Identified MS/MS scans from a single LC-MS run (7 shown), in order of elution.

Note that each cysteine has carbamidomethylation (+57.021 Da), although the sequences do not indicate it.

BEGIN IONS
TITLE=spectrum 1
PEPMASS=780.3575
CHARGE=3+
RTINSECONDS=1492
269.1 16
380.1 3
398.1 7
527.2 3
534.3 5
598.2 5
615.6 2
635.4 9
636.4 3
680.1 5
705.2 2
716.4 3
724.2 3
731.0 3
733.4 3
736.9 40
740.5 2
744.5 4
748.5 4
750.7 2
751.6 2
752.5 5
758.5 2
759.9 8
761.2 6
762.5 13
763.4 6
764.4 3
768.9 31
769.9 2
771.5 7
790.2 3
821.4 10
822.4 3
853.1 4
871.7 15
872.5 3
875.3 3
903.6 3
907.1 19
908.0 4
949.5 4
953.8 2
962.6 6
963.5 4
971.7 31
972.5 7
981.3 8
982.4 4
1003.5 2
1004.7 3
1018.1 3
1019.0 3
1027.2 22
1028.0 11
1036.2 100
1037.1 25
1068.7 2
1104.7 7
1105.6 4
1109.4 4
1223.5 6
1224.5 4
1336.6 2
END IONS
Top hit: MHEEAYNKLNQCWTTTQGK
Probability correct: 0.99
Chemical formula: C99H151N29O33S2 | Cleavages seen: 15 of 18 | Residues whose order the peaks leave open: T16-K19
Fragment ions: 534.3 [y(5)], 635.4 [y(6)], 821.4 [y(7)], 981.3 [y(8)], 1109.4 [y(9)], 1223.5 [y(10)], 1336.6 [y(11)], 871.7 [y(14)²⁺], 907.1 [y(15)²⁺], 971.7 [y(16)²⁺], 1036.2 [y(17)²⁺], 1104.7 [y(18)²⁺], 736.9 [y(18)³⁺], 269.1 [b(2)], 398.1 [b(3)], 527.2 [b(4)], 598.2 [b(5)], 761.2 [b(6)], 875.3 [b(7)], 1003.5 [b(8)], 759.9 [b(12)²⁺], 903.6 [b(14)²⁺], 953.8 [b(15)²⁺], 1027.2 [y(17)-H2O²⁺], 380.1 [b(3)-H2O], 636.4 [y(6)+i], 822.4 [y(7)+i], 982.4 [y(8)+i], 1224.5 [y(10)+i]

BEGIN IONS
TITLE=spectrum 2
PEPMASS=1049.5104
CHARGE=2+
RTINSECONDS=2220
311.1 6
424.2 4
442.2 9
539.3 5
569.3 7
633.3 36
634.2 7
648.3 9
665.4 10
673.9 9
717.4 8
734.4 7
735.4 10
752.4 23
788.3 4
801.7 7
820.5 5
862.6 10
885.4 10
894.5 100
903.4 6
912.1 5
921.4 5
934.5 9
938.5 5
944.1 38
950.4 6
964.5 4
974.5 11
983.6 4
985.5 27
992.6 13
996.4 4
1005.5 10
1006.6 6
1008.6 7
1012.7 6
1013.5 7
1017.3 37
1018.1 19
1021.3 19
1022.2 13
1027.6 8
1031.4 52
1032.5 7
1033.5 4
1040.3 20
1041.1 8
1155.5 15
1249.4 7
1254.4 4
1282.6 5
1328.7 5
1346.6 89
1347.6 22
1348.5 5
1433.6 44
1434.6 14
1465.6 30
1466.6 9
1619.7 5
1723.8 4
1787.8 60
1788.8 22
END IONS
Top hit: NPVPAWSPPTTTTDPM(ox)LEK
Probability correct: 0.99
Chemical formula: C93H144N22O31S | Cleavages seen: 8 of 18 | Residues whose order the peaks leave open: P4-A5, P8-T11, T12-D14, P15-K19
Fragment ions: 633.3 [y(5)], 950.4 [y(8)], 1346.6 [y(12)], 673.9 [y(12)²⁺], 1433.6 [y(13)], 717.4 [y(13)²⁺], 1619.7 [y(14)], 1787.8 [y(16)], 894.5 [y(16)²⁺], 944.1 [y(17)²⁺], 992.6 [y(18)²⁺], 311.1 [b(3)], 665.4 [b(6)], 752.4 [b(7)], 1465.6 [b(14)], 1328.7 [y(12)-H2O], 885.4 [y(16)-H2O²⁺], 983.6 [y(18)-H2O²⁺], 648.3 [b(6)-NH3], 734.4 [b(7)-H2O], 735.4 [b(7)-NH3], 1040.3 [p-H2O²⁺], 634.2 [y(5)+i], 1347.6 [y(12)+i], 1434.6 [y(13)+i], 1466.6 [b(14)+i], 1788.8 [y(16)+i]

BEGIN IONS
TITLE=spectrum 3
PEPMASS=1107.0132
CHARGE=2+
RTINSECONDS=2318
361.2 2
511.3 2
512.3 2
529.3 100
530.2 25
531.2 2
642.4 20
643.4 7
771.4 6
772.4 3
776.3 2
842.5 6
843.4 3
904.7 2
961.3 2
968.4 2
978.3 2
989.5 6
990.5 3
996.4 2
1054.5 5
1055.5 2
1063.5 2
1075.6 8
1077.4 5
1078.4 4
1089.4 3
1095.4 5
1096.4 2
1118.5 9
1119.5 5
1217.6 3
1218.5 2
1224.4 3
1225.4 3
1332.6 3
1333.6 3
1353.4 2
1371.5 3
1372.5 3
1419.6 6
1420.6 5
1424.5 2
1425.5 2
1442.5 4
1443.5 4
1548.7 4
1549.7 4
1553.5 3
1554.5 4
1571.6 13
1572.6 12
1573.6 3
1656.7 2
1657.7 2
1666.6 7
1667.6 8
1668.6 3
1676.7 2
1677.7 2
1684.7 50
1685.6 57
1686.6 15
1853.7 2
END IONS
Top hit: EYLMQESDVEM(ox)AEIPASVR
Probability correct: 0.99
Chemical formula: C93H149N23O35S2 | Cleavages seen: 11 of 18 | Residues whose order the peaks leave open: E1-Q5, P15-A16, S17-R19
Fragment ions: 361.2 [y(3)], 529.3 [y(5)], 642.4 [y(6)], 771.4 [y(7)], 842.5 [y(8)], 989.5 [y(9)], 1118.5 [y(10)], 1217.6 [y(11)], 1332.6 [y(12)], 1419.6 [y(13)], 1548.7 [y(14)], 996.4 [b(8)], 1095.4 [b(9)], 1224.4 [b(10)], 1371.5 [b(11)], 1442.5 [b(12)], 1571.6 [b(13)], 1684.7 [b(14)], 512.3 [y(5)-NH3], 776.3 [b(6)-H2O], 978.3 [b(8)-H2O], 1077.4 [b(9)-H2O], 1424.5 [b(12)-H2O], 1553.5 [b(13)-H2O], 1554.5 [b(13)-NH3], 1666.6 [b(14)-H2O], 1667.6 [b(14)-NH3], 968.4 [a(8)], 530.2 [y(5)+i], 643.4 [y(6)+i], 772.4 [y(7)+i], 843.4 [y(8)+i], 990.5 [y(9)+i], 1096.4 [b(9)+i], 1119.5 [y(10)+i], 1218.5 [y(11)+i], 1225.4 [b(10)+i], 1333.6 [y(12)+i], 1372.5 [b(11)+i], 1420.6 [y(13)+i], 1443.5 [b(12)+i], 1549.7 [y(14)+i], 1572.6 [b(13)+i], 1668.6 [b(14)-NH3+i], 1685.6 [b(14)+i]

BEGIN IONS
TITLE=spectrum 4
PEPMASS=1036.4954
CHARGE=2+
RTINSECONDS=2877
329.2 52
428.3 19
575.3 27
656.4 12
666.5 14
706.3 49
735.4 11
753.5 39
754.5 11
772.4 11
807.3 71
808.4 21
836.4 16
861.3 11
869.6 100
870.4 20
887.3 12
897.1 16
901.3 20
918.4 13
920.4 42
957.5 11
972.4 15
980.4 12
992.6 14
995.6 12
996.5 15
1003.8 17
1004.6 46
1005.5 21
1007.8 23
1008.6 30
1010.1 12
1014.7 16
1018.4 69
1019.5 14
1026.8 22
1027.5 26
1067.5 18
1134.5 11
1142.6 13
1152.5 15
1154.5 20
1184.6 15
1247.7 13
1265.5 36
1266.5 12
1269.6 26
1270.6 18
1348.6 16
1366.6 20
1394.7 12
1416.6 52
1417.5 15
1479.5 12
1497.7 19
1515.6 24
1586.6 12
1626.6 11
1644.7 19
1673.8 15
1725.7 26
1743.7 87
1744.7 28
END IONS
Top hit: LADVSAVM(ox)DSFLTMM(ox)VPGR
Probability correct: 0.98
Chemical formula: C88H146N22O29S3 | Cleavages seen: 14 of 18 | Residues whose order the peaks leave open: A2-V4, P17-R19
Fragment ions: 329.2 [y(3)], 428.3 [y(4)], 575.3 [y(5)], 706.3 [y(6)], 807.3 [y(7)], 920.4 [y(8)], 1067.5 [y(9)], 1154.5 [y(10)], 1269.6 [y(11)], 1416.6 [y(12)], 1515.6 [y(13)], 1586.6 [y(14)], 1673.8 [y(15)], 980.4 [y(18)²⁺], 656.4 [b(7)], 918.4 [b(9)], 1152.5 [b(11)], 1265.5 [b(12)], 1366.6 [b(13)], 1497.7 [b(14)], 1644.7 [b(15)], 1743.7 [b(16)], 1134.5 [b(11)-H2O], 1348.6 [b(13)-H2O], 1479.5 [b(14)-H2O], 1626.6 [b(15)-H2O], 1725.7 [b(16)-H2O], 1027.5 [p-H2O²⁺], 808.4 [y(7)+i], 1266.5 [b(12)+i], 1270.6 [y(11)+i], 1417.5 [y(12)+i], 1744.7 [b(16)+i]

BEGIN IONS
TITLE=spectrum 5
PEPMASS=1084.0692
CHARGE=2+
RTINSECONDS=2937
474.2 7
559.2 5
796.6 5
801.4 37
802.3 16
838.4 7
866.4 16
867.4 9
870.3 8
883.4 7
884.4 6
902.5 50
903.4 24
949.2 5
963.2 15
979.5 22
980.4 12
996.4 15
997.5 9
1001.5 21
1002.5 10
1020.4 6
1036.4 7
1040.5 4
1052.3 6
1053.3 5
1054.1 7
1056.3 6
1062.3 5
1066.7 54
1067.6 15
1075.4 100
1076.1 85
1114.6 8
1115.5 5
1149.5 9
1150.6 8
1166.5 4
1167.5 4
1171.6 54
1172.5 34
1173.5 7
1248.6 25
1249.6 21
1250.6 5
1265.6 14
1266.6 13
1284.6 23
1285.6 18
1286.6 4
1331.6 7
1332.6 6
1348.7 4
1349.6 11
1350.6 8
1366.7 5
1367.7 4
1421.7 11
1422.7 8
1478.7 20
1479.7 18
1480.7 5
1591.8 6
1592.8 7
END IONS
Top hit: QNWFLGHLGLVTPTEEGLR
Probability correct: 0.99
Chemical formula: C99H151N27O28 | Cleavages seen: 11 of 18 | Residues whose order the peaks leave open: Q1-N2, W3-F4, P13-E15, E16-R19
Fragment ions: 474.2 [y(4)], 801.4 [y(7)], 902.5 [y(8)], 1001.5 [y(9)], 1114.6 [y(10)], 1171.6 [y(11)], 1284.6 [y(12)], 1421.7 [y(13)], 1478.7 [y(14)], 1591.8 [y(15)], 796.6 [y(15)²⁺], 963.2 [y(17)²⁺], 883.4 [b(7)], 996.4 [b(8)], 1166.5 [b(10)], 1265.6 [b(11)], 1366.7 [b(12)], 559.2 [b(4)-NH3], 866.4 [b(7)-NH3], 979.5 [b(8)-NH3], 1036.4 [b(9)-NH3], 1149.5 [b(10)-NH3], 1248.6 [b(11)-NH3], 1348.7 [b(12)-H2O], 1349.6 [b(12)-NH3], 1075.4 [p-H2O²⁺], 802.3 [y(7)+i], 867.4 [b(7)-NH3+i], 903.4 [y(8)+i], 980.4 [b(8)-NH3+i], 997.5 [b(8)+i], 1002.5 [y(9)+i], 1115.5 [y(10)+i], 1150.6 [b(10)-NH3+i], 1172.5 [y(11)+i], 1249.6 [b(11)-NH3+i], 1285.6 [y(12)+i], 1350.6 [b(12)-NH3+i], 1367.7 [b(12)+i], 1422.7 [y(13)+i], 1479.7 [y(14)+i], 1592.8 [y(15)+i]

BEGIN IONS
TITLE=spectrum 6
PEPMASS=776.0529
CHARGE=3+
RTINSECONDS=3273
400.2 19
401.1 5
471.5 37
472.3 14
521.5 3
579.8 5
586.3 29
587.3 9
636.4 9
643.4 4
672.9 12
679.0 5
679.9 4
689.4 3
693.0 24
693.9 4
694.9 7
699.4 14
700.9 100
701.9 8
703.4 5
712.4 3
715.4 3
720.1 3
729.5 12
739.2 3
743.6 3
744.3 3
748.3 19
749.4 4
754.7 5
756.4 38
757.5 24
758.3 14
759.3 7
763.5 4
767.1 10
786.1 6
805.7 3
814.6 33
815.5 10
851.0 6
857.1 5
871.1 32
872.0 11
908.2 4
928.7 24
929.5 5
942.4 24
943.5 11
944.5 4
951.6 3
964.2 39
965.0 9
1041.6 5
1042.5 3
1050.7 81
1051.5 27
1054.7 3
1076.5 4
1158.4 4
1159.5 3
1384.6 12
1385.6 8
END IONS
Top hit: LLPDWNHFDFVWGLDAPQR
Probability correct: 0.99
Chemical formula: C111H152N28O28 | Cleavages seen: 8 of 18 | Residues whose order the peaks leave open: P3-V11, P17-Q18
Fragment ions: 400.2 [y(3)], 586.3 [y(5)], 699.4 [y(6)], 756.4 [y(7)], 942.4 [y(8)], 1050.7 [y(17)²⁺], 700.9 [y(17)³⁺], 1384.6 [b(11)], 693.0 [b(11)²⁺], 814.6 [b(13)²⁺], 871.1 [b(14)²⁺], 928.7 [b(15)²⁺], 964.2 [b(16)²⁺], 1076.5 [b(18)²⁺], 471.5 [y(4) or y(8)²⁺], 401.1 [y(3)+i], 587.3 [y(5)+i], 757.5 [y(7)+i], 943.5 [y(8)+i], 1385.6 [b(11)+i]

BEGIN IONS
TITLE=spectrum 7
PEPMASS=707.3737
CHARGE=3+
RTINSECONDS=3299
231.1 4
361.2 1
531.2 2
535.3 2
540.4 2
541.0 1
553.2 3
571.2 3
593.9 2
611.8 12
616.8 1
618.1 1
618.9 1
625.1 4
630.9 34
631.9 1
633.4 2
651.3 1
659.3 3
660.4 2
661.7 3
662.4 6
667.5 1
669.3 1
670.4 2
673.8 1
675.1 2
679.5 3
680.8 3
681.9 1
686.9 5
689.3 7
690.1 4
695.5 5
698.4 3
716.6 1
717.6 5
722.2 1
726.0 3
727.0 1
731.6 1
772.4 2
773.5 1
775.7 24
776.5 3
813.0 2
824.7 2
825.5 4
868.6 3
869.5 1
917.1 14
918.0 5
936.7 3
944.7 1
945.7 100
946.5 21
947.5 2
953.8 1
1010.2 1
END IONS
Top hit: TEGPSVVQGWGHLLQAVWR
Probability correct: 0.99
Chemical formula: C97H146N28O26 | Cleavages seen: 8 of 18 | Residues whose order the peaks leave open: T1-E2, P4-V6, Q8-W10, G11-L13, A16-R19
Fragment ions: 531.2 [y(4)], 659.3 [y(5)], 772.4 [y(6)], 540.4 [y(9)²⁺], 726.0 [y(12)²⁺], 775.7 [y(13)²⁺], 917.1 [y(16)²⁺], 611.8 [y(16)³⁺], 945.7 [y(17)²⁺], 630.9 [y(17)³⁺], 231.1 [b(2)], 571.2 [b(6)], 675.1 [b(13)²⁺], 553.2 [b(6)-H2O], 660.4 [y(5)+i], 773.5 [y(6)+i]

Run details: Sample conditions: run type: standard; material: synthetic tryptic peptide pool. Spectra were acquired by CID fragmentation; the instrument was Orbitrap Fusion ETD. Fragments were measured at unit resolution, so match them within 0.5 m/z. Source: synthetic peptides.